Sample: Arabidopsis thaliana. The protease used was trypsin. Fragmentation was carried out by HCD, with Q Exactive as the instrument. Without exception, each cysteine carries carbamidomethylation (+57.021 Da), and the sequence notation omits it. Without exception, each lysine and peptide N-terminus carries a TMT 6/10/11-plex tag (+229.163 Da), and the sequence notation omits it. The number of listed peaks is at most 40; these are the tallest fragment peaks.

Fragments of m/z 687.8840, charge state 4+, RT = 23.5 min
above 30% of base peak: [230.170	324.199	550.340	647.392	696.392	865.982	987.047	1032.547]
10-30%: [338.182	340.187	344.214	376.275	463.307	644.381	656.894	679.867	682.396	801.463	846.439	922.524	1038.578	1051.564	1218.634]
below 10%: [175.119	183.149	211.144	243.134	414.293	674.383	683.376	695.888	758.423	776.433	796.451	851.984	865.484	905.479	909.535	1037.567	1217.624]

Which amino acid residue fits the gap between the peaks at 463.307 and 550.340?
The distance between the peaks is 87.033, which fits the residue mass of serine (S), 87.032.

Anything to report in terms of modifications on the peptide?
No.

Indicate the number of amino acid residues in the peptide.
The peptide has 19 residues.

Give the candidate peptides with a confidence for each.
ALTESDSTKPLEIEEPSSK
Conf.: 99%
Other candidates: none found

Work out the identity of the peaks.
{"b9²⁺": 696.392, "y4": 647.392, "b12²⁺": 865.982, "y3": 550.340, "y4²⁺": 324.199, "b14²⁺": 987.047, "whole tag": 230.170, "b15²⁺": 1051.564, "y2": 463.307, "b13²⁺": 922.524, "internal PLE": 340.187, "y1": 376.275, "b11²⁺": 801.463, "b6": 846.439, "b4": 644.381, "y5": 776.433, "precursor-H2O⁴⁺": 683.376, "b2": 414.293, "internal PL": 211.144, "y6": 905.479, "internal LE": 243.134, "internal PL-CO": 183.149, "y5-H2O": 758.423}

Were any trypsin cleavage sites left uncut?
None were missed.

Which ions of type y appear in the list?
y1, y2, y3, y4, y5 and y6.

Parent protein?
LOW protein: ammonium transporter 1-like protein (C24_LOCUS23720, A0A5S9Y9A0), residues 55 to 73; number of other genes with the same peptide: 3.